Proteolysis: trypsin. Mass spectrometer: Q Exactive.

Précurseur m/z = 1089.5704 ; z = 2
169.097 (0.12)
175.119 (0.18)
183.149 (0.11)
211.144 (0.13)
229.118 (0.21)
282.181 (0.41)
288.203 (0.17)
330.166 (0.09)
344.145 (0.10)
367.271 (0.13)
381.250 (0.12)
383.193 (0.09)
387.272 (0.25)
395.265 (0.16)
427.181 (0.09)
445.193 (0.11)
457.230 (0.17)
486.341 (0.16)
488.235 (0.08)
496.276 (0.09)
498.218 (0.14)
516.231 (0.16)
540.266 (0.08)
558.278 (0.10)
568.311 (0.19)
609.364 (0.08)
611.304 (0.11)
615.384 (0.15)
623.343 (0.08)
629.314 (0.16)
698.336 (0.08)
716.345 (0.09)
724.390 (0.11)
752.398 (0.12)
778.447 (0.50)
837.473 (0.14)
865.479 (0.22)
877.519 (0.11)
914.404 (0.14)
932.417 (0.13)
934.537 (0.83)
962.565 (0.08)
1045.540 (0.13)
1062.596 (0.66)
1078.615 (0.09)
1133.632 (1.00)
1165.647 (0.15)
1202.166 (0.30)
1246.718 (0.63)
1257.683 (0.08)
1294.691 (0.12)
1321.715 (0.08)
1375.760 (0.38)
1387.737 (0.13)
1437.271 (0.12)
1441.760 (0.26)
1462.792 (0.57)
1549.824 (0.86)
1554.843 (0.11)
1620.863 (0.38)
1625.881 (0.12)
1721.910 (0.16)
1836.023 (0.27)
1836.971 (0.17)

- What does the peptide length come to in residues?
  Peptide length = 20 residues.

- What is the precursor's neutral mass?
  M = (m/z − 1.00728) × 2 = 2177.126 Da.

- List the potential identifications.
  LDLDTASSELAQGVYEVVLR (99%)

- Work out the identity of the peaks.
  y10 1133.632, y14 1549.824, y8 934.537, y9 1062.596, y11 1246.718, y13 1462.792, y6 778.447, y15 1620.863, y12 1375.760, y3 387.272, b2 229.118, y1 175.119, b4 457.230, y2 288.203, y4 486.341, b6 629.314, y16 1721.910, y5 615.384, b9-H2O 914.404, b9 932.417, b6-H2O 611.304, int(DLDT) 445.193, y7 877.519, b5 558.278, int(DLD) 344.145, b7 716.345, int(LDT) 330.166, b5-H2O 540.266, b7-H2O 698.336
Looks chimeric with: IPAIVDQQPIDGGKPIAIFESGAILTYLAEK (3+), giving b2 211.144, b3 282.181, b4 395.265, b6 609.364, y5 623.343, y6 724.390, y7 837.473, b8 865.479, y10 1078.615, y11 1165.647, y12 1294.691, y13 1441.760, y14 1554.843, y15 1625.881, y17 1836.023